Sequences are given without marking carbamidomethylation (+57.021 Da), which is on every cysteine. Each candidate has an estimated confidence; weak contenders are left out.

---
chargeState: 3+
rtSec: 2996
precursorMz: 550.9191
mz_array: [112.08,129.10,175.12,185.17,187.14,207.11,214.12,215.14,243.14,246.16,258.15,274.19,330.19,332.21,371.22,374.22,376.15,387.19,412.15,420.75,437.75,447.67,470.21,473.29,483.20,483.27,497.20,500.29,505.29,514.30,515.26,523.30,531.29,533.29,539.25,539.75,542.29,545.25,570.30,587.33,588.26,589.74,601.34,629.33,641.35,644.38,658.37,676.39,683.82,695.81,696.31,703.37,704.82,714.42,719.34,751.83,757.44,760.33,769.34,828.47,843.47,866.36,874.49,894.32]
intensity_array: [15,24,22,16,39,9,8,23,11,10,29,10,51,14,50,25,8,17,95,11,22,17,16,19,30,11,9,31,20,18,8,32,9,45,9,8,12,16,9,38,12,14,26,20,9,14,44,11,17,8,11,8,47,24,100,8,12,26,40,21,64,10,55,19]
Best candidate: IESENPDAVANVQAR, carrying a calcium ion in place of two protons (+37.947 Da) at an undetermined site - 0.90
Protein match: Meromycolate extension acyl carrier protein (acpM, P9WQF3)
Position in protein: 95-109
Taxon: Mycobacterium tuberculosis
Peaks accounted for: y1 (175.12); a2 (215.14); b2 (243.14); y2 (246.16); y3 (374.22); y13(3+) (470.21); y4 (473.29); y10(2+) (539.75); precursor-NH3(3+) (545.25); y5-NH3 (570.30); y5 (587.33); y11-NH3(2+) (588.26); y6-NH3 (641.35); y6 (658.37); y13-H2O(2+) (695.81); y13-NH3(2+) (696.31); y13(2+) (704.82); y7 (757.44); y14-H2O(2+) (760.33); y14(2+) (769.34); y8 (828.47); b8 (894.32)

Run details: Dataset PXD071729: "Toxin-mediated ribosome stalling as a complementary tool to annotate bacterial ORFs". The sample was prepared from Mycobacterium tuberculosis H37Rv. Protease for the digest: trypsin. Acquired on Orbitrap Eclipse.